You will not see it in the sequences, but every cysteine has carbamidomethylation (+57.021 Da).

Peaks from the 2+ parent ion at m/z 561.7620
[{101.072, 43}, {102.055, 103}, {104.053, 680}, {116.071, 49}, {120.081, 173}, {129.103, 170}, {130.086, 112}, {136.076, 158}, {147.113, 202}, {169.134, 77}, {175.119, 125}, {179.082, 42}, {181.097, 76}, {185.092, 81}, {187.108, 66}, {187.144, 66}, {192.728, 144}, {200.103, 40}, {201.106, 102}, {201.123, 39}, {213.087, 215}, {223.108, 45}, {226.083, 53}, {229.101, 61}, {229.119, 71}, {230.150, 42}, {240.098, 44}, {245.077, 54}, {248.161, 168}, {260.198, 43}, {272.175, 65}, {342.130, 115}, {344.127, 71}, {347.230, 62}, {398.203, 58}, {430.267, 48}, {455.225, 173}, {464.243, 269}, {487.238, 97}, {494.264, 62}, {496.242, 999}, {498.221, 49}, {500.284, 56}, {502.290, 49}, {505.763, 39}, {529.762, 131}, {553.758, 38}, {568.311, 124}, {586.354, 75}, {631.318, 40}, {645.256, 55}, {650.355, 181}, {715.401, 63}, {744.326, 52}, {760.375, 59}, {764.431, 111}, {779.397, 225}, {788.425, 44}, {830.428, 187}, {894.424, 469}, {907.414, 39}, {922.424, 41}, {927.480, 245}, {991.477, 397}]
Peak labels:
y1: 147.113
y2: 248.161
y3: 347.230
y4: 494.264
y6: 650.355
y7: 779.397
y8: 894.424
y9: 991.477
y9^2: 496.242
b2: 229.101
b3: 344.127
y1-H2O: 129.103
y1-NH3: 130.086
y2-H2O: 230.150
y4-CH4SO: 430.267
y6-CH4SO: 586.354
y7-CH4SO: 715.401
y8-CH4SO: 830.428
y9-CH4SO: 927.480
y9-CH4SO^2: 464.243
y9-H2O^2: 487.238
a2: 201.106
parent-CH4SO^2: 529.762
int. PD-CO: 185.092
int. VT: 201.123
int. PD: 213.087
int. DE: 245.077
int. PDE: 342.130
int. PDEGV: 498.221
int. PDEGVM(ox): 645.256
immonium E: 102.055
immonium M: 104.053
Best candidate: MPDEGVM(ox)VTK
Probability: 0.99
Formula: C46H79N11O17S2 | Theoretical neutral mass: 1121.5097 Da | Mass error: -0.2 ppm | Explained intensity: 72% | Cleavages seen: 8 of 9 | Protein: Interleukin-1 receptor antagonist protein (IL1RN, P18510) | Protein positions: 161-170

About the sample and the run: The sample analysed here came from Homo sapiens. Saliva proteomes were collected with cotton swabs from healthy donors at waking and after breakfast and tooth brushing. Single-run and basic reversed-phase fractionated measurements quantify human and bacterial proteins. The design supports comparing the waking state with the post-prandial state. Experimental condition: material: saliva; clinical group: healthy; fraction: 4. Tandem mass spectra were obtained by HCD.